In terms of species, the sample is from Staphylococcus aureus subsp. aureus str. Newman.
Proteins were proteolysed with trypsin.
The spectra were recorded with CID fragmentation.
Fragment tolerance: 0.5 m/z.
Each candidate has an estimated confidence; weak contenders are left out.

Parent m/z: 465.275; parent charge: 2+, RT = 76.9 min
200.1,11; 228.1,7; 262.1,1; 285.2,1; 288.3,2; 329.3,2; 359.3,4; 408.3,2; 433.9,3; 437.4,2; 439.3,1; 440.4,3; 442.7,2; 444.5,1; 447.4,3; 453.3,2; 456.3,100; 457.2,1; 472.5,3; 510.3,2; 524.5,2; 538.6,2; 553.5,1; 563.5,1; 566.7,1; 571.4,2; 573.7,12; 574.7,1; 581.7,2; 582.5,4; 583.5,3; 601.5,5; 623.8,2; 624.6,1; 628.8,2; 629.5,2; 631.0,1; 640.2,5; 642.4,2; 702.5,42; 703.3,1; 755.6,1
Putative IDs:
- [Carbamidomethyl]-GLTELALR (0.85)
- something else (0.15)
Intensity explained: 74%; Backbone bonds with an ion: 6 of 7; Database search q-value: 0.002; Protein: 5-methyltetrahydrofolate-homocysteine methyltransferase (metH, A0A0H3KAS5); Observed mass: 928.535 Da
Fragment ions:
288.3: y2
359.3: y3
472.5: y4
601.5: y5
702.5: y6
408.3: y7²⁺
228.1: b2
329.3: b3
642.4: b6
440.4: b4-H2O
200.1: a2
456.3: precursor-H2O²⁺